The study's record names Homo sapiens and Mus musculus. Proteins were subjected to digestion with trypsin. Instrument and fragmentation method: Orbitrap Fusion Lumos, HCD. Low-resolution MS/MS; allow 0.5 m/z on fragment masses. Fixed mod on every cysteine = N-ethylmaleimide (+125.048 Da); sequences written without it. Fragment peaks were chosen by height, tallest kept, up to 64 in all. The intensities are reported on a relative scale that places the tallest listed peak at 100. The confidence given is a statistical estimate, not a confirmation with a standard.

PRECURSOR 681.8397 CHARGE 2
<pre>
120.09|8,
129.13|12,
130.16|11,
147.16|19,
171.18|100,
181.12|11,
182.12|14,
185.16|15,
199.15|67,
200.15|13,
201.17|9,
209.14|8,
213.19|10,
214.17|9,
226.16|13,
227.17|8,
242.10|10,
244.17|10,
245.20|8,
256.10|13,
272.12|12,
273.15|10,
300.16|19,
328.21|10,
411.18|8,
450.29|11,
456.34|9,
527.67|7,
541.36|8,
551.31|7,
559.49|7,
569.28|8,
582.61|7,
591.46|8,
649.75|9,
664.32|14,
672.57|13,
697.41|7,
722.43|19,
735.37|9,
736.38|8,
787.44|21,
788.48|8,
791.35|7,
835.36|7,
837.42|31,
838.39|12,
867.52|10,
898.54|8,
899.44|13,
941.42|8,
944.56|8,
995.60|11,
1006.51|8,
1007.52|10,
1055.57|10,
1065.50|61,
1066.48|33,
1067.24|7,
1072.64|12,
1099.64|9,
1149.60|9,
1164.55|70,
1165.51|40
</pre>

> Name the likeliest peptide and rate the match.
VVVCDNGTGFVK (99%)

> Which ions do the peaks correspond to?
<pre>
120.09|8 imm. F,
129.13|12 y1-H2O,
130.16|11 ?,
147.16|19 y1,
171.18|100 a2,
181.12|11 b2-H2O,
182.12|14 ?,
185.16|15 ?,
199.15|67 b2,
200.15|13 ?,
201.17|9 ?,
209.14|8 ?,
213.19|10 ?,
214.17|9 ?,
226.16|13 ?,
227.17|8 ?,
242.10|10 ?,
244.17|10 ?,
245.20|8 ?,
256.10|13 ?,
272.12|12 ?,
273.15|10 ?,
300.16|19 ?,
328.21|10 ?,
411.18|8 ?,
450.29|11 y4,
456.34|9 ?,
527.67|7 ?,
541.36|8 ?,
551.31|7 y5,
559.49|7 ?,
569.28|8 ?,
582.61|7 ?,
591.46|8 ?,
649.75|9 ?,
664.32|14 ?,
672.57|13 ?,
697.41|7 ?,
722.43|19 y7,
735.37|9 ?,
736.38|8 ?,
787.44|21 ?,
788.48|8 ?,
791.35|7 ?,
835.36|7 ?,
837.42|31 y8,
838.39|12 y8 M+1,
867.52|10 ?,
898.54|8 ?,
899.44|13 ?,
941.42|8 ?,
944.56|8 ?,
995.60|11 ?,
1006.51|8 ?,
1007.52|10 ?,
1055.57|10 ?,
1065.50|61 y9,
1066.48|33 y9 M+1,
1067.24|7 ?,
1072.64|12 ?,
1099.64|9 ?,
1149.60|9 ?,
1164.55|70 y10,
1165.51|40 y10 M+1
</pre>

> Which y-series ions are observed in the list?
y1, y4, y5, y7, y8, y9 and y10.

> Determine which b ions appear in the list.
b2.

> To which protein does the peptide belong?
Actin-related protein 2 (ACTR2, P61160, Homo sapiens), residues 8 to 19; it is shared, with other genes numbering 1.